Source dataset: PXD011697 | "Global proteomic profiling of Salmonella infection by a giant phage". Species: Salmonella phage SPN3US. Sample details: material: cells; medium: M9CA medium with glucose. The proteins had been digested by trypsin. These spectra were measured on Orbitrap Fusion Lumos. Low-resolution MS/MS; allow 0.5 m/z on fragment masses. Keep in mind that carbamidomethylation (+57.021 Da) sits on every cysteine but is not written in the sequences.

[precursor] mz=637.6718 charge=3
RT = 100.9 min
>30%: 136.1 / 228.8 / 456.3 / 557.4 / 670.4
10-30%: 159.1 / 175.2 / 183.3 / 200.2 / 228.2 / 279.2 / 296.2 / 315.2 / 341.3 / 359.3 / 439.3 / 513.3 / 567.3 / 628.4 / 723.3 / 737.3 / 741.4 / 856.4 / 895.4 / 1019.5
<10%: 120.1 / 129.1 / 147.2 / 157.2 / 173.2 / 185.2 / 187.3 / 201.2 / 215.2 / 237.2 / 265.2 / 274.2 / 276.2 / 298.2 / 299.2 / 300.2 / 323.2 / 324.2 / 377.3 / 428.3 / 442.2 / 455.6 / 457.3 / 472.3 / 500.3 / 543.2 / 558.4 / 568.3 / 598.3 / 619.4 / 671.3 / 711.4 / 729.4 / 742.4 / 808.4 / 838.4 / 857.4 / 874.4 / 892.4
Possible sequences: {"LSLWQTYYDALTPLAR": "near certain, 99%"}
Monoisotopic mass: 1909.9938 Da; Error: -0.1 ppm; Matched intensity: 66%
Marked peaks: [(175.2, "y1"), (359.3, "y3"), (456.3, "y4"), (228.8, "y4 2+"), (557.4, "y5"), (279.2, "y5 2+"), (670.4, "y6"), (741.4, "y7"), (1019.5, "y9"), (500.3, "b4"), (628.4, "b5"), (729.4, "b6"), (892.4, "b7"), (228.2, "y2-H2O"), (341.3, "y3-H2O"), (439.3, "y4-NH3"), (723.3, "y7-H2O"), (296.2, "b3-H2O"), (711.4, "b6-H2O"), (874.4, "b7-H2O"), (173.2, "a2"), (472.3, "a4"), (856.4, "y8 or y14 2+"), (136.1, "immonium Y"), (159.1, "immonium W"), (457.3, "y4 isotope"), (558.4, "y5 isotope"), (671.3, "y6 isotope"), (742.4, "y7 isotope")]